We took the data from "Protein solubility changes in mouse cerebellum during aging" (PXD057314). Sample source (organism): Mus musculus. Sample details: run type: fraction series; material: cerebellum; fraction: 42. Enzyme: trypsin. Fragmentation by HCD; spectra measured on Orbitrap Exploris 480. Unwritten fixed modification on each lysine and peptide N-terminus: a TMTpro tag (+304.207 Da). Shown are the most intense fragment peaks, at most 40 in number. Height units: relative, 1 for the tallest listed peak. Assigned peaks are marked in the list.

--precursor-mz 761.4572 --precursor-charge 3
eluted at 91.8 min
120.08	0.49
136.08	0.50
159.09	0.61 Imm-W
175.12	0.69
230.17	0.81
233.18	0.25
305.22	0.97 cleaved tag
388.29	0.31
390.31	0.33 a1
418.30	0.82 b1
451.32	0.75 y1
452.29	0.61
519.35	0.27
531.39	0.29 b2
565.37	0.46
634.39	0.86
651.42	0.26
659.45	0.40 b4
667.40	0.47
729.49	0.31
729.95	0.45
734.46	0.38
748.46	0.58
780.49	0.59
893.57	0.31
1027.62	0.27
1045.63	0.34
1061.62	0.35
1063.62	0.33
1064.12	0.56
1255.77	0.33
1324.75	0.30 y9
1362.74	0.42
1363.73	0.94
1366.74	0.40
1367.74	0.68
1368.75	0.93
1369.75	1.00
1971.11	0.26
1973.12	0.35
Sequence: ILGAWLAEETSSLRK
Est. probability: 0.90
Mods: only the fixed ones | Formula: C91[13C]14H174N22[15N]4O29 | Monoisotopic mass: 2281.3291 Da | Error: +9.0 ppm | Share of listed intensity explained: 22% | Source protein: Neurochondrin (Ncdn, Q9Z0E0) | Location: 398-412 | Precursor neutral mass: 2281.350 Da | Order not fixed by the main ion series: G3-A4, W5-L6, A7-R14